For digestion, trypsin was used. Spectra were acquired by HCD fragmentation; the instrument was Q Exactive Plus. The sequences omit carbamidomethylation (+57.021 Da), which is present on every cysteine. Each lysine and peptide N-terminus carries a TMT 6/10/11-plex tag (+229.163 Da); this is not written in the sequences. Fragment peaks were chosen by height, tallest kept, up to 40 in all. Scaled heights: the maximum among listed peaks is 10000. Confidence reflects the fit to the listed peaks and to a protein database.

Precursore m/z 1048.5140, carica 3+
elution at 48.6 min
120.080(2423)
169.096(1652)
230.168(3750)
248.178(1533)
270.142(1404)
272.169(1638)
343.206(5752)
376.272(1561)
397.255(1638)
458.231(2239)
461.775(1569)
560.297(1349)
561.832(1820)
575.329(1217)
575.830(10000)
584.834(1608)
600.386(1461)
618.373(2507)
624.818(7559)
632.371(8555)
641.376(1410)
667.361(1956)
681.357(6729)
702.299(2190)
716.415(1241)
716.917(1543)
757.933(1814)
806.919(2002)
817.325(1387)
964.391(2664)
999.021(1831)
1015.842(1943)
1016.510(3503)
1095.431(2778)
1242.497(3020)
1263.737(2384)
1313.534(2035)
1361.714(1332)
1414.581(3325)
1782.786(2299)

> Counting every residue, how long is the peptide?
23 residues in total.

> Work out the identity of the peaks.
272.17 -> y2 | 343.21 -> y3 | 458.23 -> y4 | 702.30 -> y6 | 817.33 -> y7 | 964.39 -> y8 | 1095.43 -> y9 | 1242.50 -> y10 | 1313.53 -> y11 | 1414.58 -> y12 | 1782.79 -> y16 | 560.30 -> b5²⁺ | 624.82 -> b6²⁺ | 1361.71 -> b7 | 681.36 -> b7²⁺ | 397.26 -> b3-H3PO4²⁺ | 461.78 -> b4-H3PO4²⁺ | 575.83 -> b6-H3PO4²⁺ | 1263.74 -> b7-H3PO4 | 632.37 -> b7-H3PO4²⁺ | 716.42 -> b9-H3PO4²⁺ | 806.92 -> b10-H2O²⁺ | 1015.84 -> parent-H3PO4³⁺ | 169.10 -> int(PA) | 270.14 -> int(PAT) | 120.08 -> imm F | 230.17 -> tag ion | 716.92 -> b9-H3PO4²⁺+i

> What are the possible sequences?
- HKS[Phospho]EVEIPATVTAFMFDEDDAPR | near certain, 99%

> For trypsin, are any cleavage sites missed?
1 in total, after K2.

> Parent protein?
Adducin 3 (gamma) a (add3a, A0A2R8Q5P5), residues 397 to 419.